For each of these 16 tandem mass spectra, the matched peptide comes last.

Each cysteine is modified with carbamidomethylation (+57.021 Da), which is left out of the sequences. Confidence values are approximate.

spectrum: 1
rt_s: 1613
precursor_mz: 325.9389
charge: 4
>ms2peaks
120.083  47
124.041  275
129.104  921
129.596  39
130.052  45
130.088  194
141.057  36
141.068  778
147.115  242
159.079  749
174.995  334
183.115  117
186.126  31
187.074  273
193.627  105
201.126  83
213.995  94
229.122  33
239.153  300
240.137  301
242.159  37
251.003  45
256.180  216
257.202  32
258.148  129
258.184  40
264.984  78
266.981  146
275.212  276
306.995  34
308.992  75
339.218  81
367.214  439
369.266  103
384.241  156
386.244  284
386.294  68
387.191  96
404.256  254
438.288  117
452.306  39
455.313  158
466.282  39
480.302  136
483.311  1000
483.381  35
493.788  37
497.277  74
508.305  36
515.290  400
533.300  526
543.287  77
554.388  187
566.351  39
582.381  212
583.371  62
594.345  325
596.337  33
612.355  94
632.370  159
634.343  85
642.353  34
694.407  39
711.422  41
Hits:
- GEVRLNVEEKK: very strong, 99%
Modified residues: none
Monoisotopic mass: 1299.7147 Da
Explained intensity: 52%
Measured neutral mass: 1299.726 Da
Ions assigned: 129.10 y1-H2O; 129.60 y2-NH3^2; 130.09 y1-NH3; 147.12 y1; 159.08 a2; 187.07 b2; 193.63 y3-H2O^2; 257.20 y2-H2O; 258.15 a3; 258.18 y2-NH3; 275.21 y2; 369.27 int(VRL); 384.24 int(RLN); 386.24 y3-H2O; 387.19 int(EEK); 404.26 y3; 483.31 int(VRLN); 508.31 y8^2; 515.29 y4-H2O; 533.30 y4; 632.37 y5

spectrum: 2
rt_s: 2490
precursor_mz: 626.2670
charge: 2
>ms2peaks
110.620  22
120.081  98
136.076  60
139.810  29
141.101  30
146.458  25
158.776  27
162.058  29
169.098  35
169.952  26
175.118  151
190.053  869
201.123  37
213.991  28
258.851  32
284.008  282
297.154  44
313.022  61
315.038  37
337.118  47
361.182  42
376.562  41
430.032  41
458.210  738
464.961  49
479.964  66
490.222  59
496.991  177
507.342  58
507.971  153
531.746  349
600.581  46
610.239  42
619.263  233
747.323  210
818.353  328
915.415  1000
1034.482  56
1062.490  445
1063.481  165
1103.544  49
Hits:
- [+42.0106]-M[+15.9949]FPAQEEADR: very strong, 99%
Modified residues: acetylation on the N-terminus and oxidation on M1
Monoisotopic mass: 1250.5238 Da
Explained intensity: 74%
Measured neutral mass: 1250.519 Da
Ions assigned: 120.08 immonium F; 141.10 int(PA-CO); 162.06 a1; 169.10 int(PA); 175.12 y1; 190.05 b1; 297.15 int(PAQ); 337.12 b2; 361.18 y3; 458.21 y8^2; 490.22 y4; 531.75 y9^2; 619.26 y5; 747.32 y6; 818.35 y7; 915.42 y8; 1062.49 y9

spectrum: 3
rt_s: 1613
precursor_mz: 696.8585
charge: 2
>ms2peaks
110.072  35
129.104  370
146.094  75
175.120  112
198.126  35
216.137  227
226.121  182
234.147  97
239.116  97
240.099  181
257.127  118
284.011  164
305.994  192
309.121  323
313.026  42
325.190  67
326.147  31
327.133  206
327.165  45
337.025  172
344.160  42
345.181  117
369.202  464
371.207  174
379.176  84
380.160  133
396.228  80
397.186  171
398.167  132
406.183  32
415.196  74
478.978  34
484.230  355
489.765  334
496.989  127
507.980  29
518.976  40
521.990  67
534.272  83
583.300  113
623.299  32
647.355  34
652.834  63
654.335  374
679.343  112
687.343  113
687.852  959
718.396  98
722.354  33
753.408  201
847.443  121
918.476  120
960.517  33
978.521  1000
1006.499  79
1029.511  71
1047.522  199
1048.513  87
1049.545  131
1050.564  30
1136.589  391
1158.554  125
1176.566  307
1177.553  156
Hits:
- QQSAPQVAVN[+0.9840]GHR: very strong, 99%
Modified residues: deamidation on N10
Monoisotopic mass: 1391.6906 Da
Explained intensity: 57%
Measured neutral mass: 1391.702 Da
Ions assigned: 110.07 immonium H; 175.12 y1; 198.13 int(PQ-CO); 226.12 int(PQ); 239.12 b2-H2O; 240.10 b2-NH3; 257.13 b2; 325.19 int(PQV); 326.15 b3-H2O; 327.13 b3-NH3; 344.16 b3; 369.20 y3; 396.23 int(APQV); 397.19 b4-H2O; 398.17 b4-NH3; 415.20 b4; 484.23 y4; 489.77 y9^2; 583.30 y5; 654.34 y6; 687.85 prec-H2O^2; 722.35 b7-NH3; 753.41 y7; 978.52 y9; 1006.50 b10-H2O; 1136.59 y11

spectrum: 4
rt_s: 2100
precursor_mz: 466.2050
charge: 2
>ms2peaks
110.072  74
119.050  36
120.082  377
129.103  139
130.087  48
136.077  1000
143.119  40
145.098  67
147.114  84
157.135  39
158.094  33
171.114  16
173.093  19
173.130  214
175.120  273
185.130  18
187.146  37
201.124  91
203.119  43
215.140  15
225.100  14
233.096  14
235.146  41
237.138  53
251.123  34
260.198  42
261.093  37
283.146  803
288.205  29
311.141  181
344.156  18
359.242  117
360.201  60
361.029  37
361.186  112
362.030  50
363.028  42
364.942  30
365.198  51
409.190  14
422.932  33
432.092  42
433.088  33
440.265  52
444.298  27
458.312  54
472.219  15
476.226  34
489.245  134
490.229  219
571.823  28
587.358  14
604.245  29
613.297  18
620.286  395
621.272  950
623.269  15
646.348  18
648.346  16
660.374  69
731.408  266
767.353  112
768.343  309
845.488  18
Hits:
- YFMEAN[+0.9840]R: very strong, 99%
Modified residues: deamidation on N6
Monoisotopic mass: 930.3906 Da
Explained intensity: 59%
Measured neutral mass: 930.395 Da
Ions assigned: 120.08 immonium F; 136.08 immonium Y; 158.09 y1-NH3; 175.12 y1; 233.10 int(ME-CO); 261.09 int(ME); 283.15 a2; 311.14 b2; 344.16 y3-NH3; 361.19 y3; 472.22 y4-H2O; 490.23 y4; 604.25 y5-NH3; 621.27 y5; 768.34 y6

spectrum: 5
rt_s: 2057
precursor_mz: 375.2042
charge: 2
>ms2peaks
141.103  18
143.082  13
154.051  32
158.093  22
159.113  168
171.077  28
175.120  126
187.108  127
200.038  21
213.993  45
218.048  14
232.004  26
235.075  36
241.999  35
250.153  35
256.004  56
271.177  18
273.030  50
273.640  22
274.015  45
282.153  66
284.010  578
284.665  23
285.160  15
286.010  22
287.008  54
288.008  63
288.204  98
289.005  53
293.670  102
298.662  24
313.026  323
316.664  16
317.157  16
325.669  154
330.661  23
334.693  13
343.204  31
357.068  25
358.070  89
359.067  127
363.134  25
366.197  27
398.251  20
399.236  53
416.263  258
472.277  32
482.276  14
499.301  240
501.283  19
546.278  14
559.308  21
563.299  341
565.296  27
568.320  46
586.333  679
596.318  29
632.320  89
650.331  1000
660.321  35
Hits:
- VSM[+15.9949]QLR: very strong, 99%
Modified residues: oxidation on M3
Monoisotopic mass: 748.3902 Da
Explained intensity: 65%
Measured neutral mass: 748.394 Da
Ions assigned: 158.09 y1-NH3; 159.11 a2; 175.12 y1; 187.11 b2; 235.08 int(SM[+15.9949]); 250.15 y4-CH4SO^2; 271.18 y2-NH3; 273.64 y4-NH3^2; 282.15 y4^2; 288.20 y2; 293.67 y5-CH4SO^2; 316.66 y5-H2O^2; 317.16 y5-NH3^2; 325.67 y5^2; 343.20 prec-CH4SO^2; 363.13 int(SM[+15.9949]Q); 366.20 prec-H2O^2; 398.25 y3-H2O; 399.24 y3-NH3; 416.26 y3; 499.30 y4-CH4SO; 546.28 y4-NH3; 563.30 y4; 586.33 y5-CH4SO; 632.32 y5-H2O; 650.33 y5

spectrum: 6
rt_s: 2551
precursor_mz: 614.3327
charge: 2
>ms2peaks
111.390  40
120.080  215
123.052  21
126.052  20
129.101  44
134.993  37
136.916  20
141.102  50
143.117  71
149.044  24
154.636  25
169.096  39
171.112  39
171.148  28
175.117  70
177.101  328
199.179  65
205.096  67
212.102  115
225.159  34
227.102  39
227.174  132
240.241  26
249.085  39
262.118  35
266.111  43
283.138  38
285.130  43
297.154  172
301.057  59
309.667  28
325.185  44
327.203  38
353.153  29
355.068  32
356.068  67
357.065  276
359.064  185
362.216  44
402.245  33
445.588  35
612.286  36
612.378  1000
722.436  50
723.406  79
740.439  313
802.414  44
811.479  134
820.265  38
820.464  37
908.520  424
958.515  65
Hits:
- GFNPAQPLNIR isolated at M+1: strong, 90%
Modified residues: none
Monoisotopic mass: 1225.6568 Da
Explained intensity: 64%
Measured neutral mass: 1226.651 Da (M+1 peak)
Ions assigned: 120.08 immonium F; 141.10 int(PA-CO); 169.10 int(PA); 175.12 y1; 177.10 a2; 205.10 b2; 212.10 int(NP); 262.12 int(FN); 283.14 int(NPA); 297.15 int(PAQ); 325.19 int(PLN); 362.22 y6-NH3^2; 402.25 y3; 612.38 y5; 723.41 y6-NH3; 740.44 y6; 811.48 y7; 908.52 y8

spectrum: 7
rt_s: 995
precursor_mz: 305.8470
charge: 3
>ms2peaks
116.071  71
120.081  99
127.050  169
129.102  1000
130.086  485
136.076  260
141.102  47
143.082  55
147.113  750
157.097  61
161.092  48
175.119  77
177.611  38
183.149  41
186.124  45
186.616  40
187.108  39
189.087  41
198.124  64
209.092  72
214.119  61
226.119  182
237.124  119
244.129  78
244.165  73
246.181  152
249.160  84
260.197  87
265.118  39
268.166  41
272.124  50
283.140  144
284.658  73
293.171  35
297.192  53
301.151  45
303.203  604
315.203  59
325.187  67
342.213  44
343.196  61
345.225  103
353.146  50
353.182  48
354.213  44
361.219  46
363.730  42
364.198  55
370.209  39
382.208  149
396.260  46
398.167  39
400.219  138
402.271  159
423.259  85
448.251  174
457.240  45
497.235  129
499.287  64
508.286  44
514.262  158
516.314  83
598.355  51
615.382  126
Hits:
- GN[+0.9840]KVNVGVK: very strong, 99%
Modified residues: deamidation on N2
Monoisotopic mass: 914.5185 Da
Explained intensity: 62%
Measured neutral mass: 914.519 Da
Ions assigned: 129.10 y1-H2O; 130.09 y1-NH3; 147.11 y1; 157.10 int(VG); 186.12 int(VN-CO); 214.12 int(VN); 244.13 int(N[+0.9840]K); 246.18 y2; 283.14 b3-H2O; 301.15 b3; 303.20 y3; 342.21 int(KVN); 343.20 int(N[+0.9840]KV); 363.73 y7-NH3^2; 370.21 int(VNVG); 382.21 b4-H2O; 400.22 b4; 402.27 y4; 457.24 int(N[+0.9840]KVN); 497.24 b5-NH3; 499.29 y5-NH3; 514.26 b5; 516.31 y5; 598.36 y6-NH3; 615.38 y6

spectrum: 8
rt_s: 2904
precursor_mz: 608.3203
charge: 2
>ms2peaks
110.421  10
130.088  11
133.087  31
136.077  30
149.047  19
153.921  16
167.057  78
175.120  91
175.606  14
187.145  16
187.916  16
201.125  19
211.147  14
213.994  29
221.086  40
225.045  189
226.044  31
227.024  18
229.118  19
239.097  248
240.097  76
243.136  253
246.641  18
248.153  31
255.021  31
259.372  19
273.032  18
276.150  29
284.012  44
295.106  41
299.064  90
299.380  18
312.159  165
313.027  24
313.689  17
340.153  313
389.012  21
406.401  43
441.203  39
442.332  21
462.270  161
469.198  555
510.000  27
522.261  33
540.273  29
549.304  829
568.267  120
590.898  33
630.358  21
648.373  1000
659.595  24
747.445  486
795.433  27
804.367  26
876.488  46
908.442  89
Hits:
- [-17.0265]-QDLEVVSSTVR: very strong, 99%
Modified residues: cyclisation to pyroglutamate on the N-terminus
Monoisotopic mass: 1214.6143 Da
Explained intensity: 72%
Measured neutral mass: 1214.626 Da
Ions assigned: 175.12 y1; 201.13 int(TV); 229.12 int(DL); 243.14 int(LE); 312.16 a3; 340.15 b3; 441.20 a4; 462.27 y4; 469.20 b4; 540.27 a5; 549.30 y5; 568.27 b5; 630.36 y6-H2O; 648.37 y6; 747.45 y7; 876.49 y8

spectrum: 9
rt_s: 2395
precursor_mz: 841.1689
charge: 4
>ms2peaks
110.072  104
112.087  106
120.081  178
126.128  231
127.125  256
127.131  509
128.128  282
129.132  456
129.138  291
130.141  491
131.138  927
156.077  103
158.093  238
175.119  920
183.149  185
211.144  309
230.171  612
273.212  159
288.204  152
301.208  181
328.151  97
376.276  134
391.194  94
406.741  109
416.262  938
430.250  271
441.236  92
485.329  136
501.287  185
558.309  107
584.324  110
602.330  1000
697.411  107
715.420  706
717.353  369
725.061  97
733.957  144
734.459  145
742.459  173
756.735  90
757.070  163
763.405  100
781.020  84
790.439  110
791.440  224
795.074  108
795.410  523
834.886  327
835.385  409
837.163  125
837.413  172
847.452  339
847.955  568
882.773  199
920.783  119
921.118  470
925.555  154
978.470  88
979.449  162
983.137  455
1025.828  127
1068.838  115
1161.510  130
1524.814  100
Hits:
- TKAEATIPLVPGRDEDFVGRDDFDDADQLR: strong, 90%
Modified residues: none
Monoisotopic mass: 3360.6222 Da
Explained intensity: 29%
Measured neutral mass: 3360.646 Da
Ions assigned: 112.09 immonium R-NH3; 120.08 immonium F; 158.09 y1-NH3; 175.12 y1; 288.20 y2; 416.26 y3; 602.33 y5; 717.35 y6; 795.07 b22^3; 834.89 y14^2; 835.39 y14^2 iso1; 920.78 b25^3; 979.45 y8

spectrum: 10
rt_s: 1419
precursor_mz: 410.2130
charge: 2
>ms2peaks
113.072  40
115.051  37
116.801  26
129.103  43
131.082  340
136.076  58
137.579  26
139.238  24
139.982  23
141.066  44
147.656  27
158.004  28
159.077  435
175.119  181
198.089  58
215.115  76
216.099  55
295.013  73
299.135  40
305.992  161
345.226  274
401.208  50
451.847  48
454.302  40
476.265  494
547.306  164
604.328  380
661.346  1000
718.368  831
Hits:
- TGGGAMGLR: very strong, 99%
Modified residues: none
Monoisotopic mass: 818.4069 Da
Explained intensity: 86%
Measured neutral mass: 818.411 Da
Ions assigned: 115.05 int(GG); 131.08 a2; 141.07 b2-H2O; 159.08 b2; 175.12 y1; 198.09 b3-H2O; 216.10 b3; 345.23 y3; 401.21 prec-H2O^2; 476.27 y4; 547.31 y5; 604.33 y6; 661.35 y7; 718.37 y8

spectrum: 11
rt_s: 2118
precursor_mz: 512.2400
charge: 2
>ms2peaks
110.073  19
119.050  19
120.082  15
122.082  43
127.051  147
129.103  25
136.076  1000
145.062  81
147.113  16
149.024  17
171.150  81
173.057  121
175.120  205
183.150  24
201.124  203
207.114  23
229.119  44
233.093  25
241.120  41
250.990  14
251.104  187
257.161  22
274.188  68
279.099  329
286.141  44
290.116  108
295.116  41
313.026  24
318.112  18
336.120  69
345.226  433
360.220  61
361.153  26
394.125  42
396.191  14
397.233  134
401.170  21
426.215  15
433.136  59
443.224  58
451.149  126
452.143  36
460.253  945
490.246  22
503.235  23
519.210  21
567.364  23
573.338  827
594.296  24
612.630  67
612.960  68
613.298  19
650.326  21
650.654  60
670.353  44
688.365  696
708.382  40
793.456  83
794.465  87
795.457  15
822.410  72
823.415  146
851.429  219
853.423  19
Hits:
- GDYDLN[+0.9840]AVR: strong, 90%
Modified residues: deamidation on N6
Monoisotopic mass: 1022.4669 Da
Explained intensity: 77%
Measured neutral mass: 1022.465 Da
Ions assigned: 136.08 immonium Y; 145.06 a2; 173.06 b2; 175.12 y1; 201.12 int(DL-CO); 229.12 int(DL); 251.10 int(DY-CO); 257.16 y2-NH3; 274.19 y2; 279.10 int(DY); 286.14 int(N[+0.9840]AV); 318.11 b3-H2O; 336.12 b3; 345.23 y3; 394.13 int(DYD); 426.22 y7^2; 433.14 b4-H2O; 443.22 y4-NH3; 451.15 b4; 460.25 y4; 503.24 prec-H2O^2; 573.34 y5; 670.35 y6-H2O; 688.37 y6; 851.43 y7

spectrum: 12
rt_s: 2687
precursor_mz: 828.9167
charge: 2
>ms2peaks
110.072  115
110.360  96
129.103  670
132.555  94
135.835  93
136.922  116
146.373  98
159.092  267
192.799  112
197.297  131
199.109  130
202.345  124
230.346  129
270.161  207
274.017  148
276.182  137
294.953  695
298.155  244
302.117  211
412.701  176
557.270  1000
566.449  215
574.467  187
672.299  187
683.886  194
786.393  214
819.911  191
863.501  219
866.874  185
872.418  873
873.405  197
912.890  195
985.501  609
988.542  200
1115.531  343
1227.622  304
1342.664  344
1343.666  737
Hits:
- KWDLEISLDSGHEK: strong, 90%
Modified residues: none
Monoisotopic mass: 1655.8155 Da
Explained intensity: 46%
Measured neutral mass: 1655.819 Da
Ions assigned: 110.07 immonium H; 129.10 y1-H2O; 159.09 immonium W; 298.16 b2-NH3; 557.27 y5; 672.30 y6; 819.91 prec-H2O^2; 872.42 y8; 985.50 y9; 1227.62 y11; 1342.66 y12

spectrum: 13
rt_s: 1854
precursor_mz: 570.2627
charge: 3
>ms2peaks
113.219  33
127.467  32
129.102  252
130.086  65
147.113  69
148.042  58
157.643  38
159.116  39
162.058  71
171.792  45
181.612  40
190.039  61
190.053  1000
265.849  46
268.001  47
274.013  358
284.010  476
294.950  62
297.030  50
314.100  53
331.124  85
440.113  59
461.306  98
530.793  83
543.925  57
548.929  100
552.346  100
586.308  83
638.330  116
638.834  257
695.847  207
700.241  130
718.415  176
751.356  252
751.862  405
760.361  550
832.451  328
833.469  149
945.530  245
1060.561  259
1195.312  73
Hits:
- [+42.0106]-M[+15.9949]EDSQDLNEQSVKK: very strong, 99%
Modified residues: acetylation on the N-terminus and oxidation on M1
Monoisotopic mass: 1707.7621 Da
Explained intensity: 68%
Measured neutral mass: 1707.766 Da
Ions assigned: 129.10 y1-H2O; 130.09 y1-NH3; 147.11 y1; 162.06 a1; 190.05 b1; 331.12 int(DSQ); 461.31 y4; 530.79 y9^2; 548.93 prec-CH4SO^3; 586.31 y10-NH3^2; 638.33 y11^2; 695.85 y12^2; 700.24 b6-CH4SO; 718.42 y6; 751.36 y13-H2O^2; 751.86 y13-NH3^2; 760.36 y13^2; 832.45 y7; 945.53 y8; 1060.56 y9

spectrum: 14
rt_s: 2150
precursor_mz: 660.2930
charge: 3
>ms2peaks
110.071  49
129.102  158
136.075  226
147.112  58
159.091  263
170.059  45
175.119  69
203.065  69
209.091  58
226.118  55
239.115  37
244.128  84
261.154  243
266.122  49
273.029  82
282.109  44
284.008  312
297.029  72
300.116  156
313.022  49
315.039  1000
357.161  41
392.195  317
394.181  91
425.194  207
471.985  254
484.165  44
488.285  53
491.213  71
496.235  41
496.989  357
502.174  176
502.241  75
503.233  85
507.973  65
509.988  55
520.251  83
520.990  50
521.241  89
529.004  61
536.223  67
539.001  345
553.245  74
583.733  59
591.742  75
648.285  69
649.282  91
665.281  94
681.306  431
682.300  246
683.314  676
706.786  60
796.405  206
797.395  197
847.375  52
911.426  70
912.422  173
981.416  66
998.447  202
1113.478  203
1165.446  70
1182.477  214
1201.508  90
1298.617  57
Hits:
- WTHQQPSDSDLYQMNK isolated at M+1: strong, 90%
Modified residues: none
Monoisotopic mass: 1976.8687 Da
Explained intensity: 57%
Measured neutral mass: 1977.857 Da (M+1 peak)
Ions assigned: 110.07 immonium H; 129.10 y1-H2O; 136.08 immonium Y; 147.11 y1; 159.09 immonium W; 203.07 int(SD); 226.12 int(QP); 239.12 int(TH); 244.13 y2-NH3; 261.15 y2; 266.12 int(HQ); 282.11 int(PSD-H2O); 300.12 int(PSD); 392.20 y3; 394.18 int(HQQ); 425.19 b3; 491.21 y8-NH3^2; 502.17 int(PSDSD); 502.24 y4-H2O; 503.23 y4-NH3; 520.25 y4; 536.22 b4-NH3; 553.25 b4; 591.74 b10^2; 648.29 b11^2; 649.28 y11^2; 681.31 b5; 683.31 y5; 796.41 y6; 847.38 b7-H2O; 911.43 y7; 912.42 y7 iso1; 981.42 y8-NH3; 998.45 y8; 1113.48 y9; 1165.45 b10-NH3; 1182.48 b10

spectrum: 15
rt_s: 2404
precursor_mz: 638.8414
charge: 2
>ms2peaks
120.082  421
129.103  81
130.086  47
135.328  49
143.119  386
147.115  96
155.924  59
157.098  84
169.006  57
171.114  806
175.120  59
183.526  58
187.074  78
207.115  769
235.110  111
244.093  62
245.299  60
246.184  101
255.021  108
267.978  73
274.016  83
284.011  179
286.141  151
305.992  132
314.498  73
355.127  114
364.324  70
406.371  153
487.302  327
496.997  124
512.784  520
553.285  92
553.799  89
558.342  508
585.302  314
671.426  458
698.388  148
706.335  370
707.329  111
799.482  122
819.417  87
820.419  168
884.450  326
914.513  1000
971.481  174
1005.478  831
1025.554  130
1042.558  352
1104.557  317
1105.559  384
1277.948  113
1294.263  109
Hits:
- SFQN[+0.9840]QIAAIQR: very strong, 98%
Modified residues: deamidation on N4
Monoisotopic mass: 1275.6571 Da
Explained intensity: 33%
Measured neutral mass: 1275.668 Da
Ions assigned: 120.08 immonium F; 175.12 y1; 207.12 a2; 235.11 b2; 487.30 y4; 558.34 y5; 671.43 y6; 799.48 y7; 914.51 y8; 1025.55 y9-NH3

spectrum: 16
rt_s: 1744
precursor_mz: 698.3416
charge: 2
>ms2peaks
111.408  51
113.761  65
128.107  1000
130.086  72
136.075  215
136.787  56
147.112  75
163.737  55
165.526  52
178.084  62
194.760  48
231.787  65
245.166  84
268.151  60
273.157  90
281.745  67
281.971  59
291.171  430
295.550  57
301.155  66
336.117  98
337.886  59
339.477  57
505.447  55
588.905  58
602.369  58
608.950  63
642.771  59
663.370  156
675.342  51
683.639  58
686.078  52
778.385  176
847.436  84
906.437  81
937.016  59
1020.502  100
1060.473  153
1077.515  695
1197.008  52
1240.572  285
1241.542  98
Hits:
- [+42.0106]-IYGNQDTSSQLK: very strong, 99%
Modified residues: acetylation on the N-terminus
Monoisotopic mass: 1394.6678 Da
Explained intensity: 66%
Measured neutral mass: 1394.669 Da
Ions assigned: 128.11 a1; 130.09 y1-NH3; 136.08 immonium Y; 147.11 y1; 291.17 a2; 301.16 b2-H2O; 663.37 y6; 778.39 y7; 906.44 y8; 1020.50 y9; 1060.47 y10-NH3; 1077.52 y10; 1240.57 y11

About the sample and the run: Source species: Homo sapiens. The peptides result from digestion with trypsin. The data were collected using HCD fragmentation.